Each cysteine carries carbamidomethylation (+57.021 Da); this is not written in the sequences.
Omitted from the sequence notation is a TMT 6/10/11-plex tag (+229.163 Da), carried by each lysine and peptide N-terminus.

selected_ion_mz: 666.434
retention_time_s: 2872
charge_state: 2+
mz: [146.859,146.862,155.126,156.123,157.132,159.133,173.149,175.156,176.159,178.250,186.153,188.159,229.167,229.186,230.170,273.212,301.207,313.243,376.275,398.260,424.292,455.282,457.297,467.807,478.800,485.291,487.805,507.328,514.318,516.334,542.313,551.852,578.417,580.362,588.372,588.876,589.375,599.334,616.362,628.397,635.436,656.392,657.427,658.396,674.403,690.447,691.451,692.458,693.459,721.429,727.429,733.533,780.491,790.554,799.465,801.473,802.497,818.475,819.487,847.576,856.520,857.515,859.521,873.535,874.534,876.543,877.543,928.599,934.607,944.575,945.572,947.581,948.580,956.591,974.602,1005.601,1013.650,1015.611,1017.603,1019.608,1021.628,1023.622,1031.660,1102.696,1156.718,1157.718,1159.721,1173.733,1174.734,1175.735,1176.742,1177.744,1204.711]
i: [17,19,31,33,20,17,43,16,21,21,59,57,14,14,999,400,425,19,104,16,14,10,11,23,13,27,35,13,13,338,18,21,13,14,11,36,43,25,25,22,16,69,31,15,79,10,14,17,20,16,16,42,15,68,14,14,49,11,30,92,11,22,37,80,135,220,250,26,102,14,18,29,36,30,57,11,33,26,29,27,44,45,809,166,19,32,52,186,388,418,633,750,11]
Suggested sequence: APSGGKK
Confidence: near certain
Runners-up: none found
Molecular formula: C51[13C]12H109N12[15N]3O15; Calculated mass: 1330.8541 Da; Explained intensity: 44%; Cleavages seen: 6 of 6; From protein: Histone H2AX (H2AX, P16104); Species: Homo sapiens; Residues whose order the peaks leave open: none
Matched peaks:
| m/z | ion |
|---|---|
| 376.275 | y1 |
| 733.533 | y2 |
| 790.554 | y3 |
| 847.576 | y4 |
| 424.292 | y4++ |
| 934.607 | y5 |
| 467.807 | y5++ |
| 1031.660 | y6 |
| 516.334 | y6++ |
| 301.207 | b1 |
| 398.260 | b2 |
| 485.291 | b3 |
| 542.313 | b4 |
| 599.334 | b5 |
| 956.591 | b6 |
| 478.800 | b6++ |
| 1013.650 | y6-H2O |
| 507.328 | y6-H2O++ |
| 273.212 | a1 |
| 457.297 | a3 |
| 514.318 | a4 |
| 928.599 | a6 |
| 657.427 | parent-H2O++ |
| 656.392 | internal PSGGK |
| 230.170 | cleaved tag |

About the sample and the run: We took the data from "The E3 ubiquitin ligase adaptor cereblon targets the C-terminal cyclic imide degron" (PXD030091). Species listed for the study: Homo sapiens and Bos taurus. Recorded for this sample: strain: MM.1S; material: cells. The protein sample was treated with trypsin for digestion. Instrument: Orbitrap Fusion Lumos (fragmentation by HCD).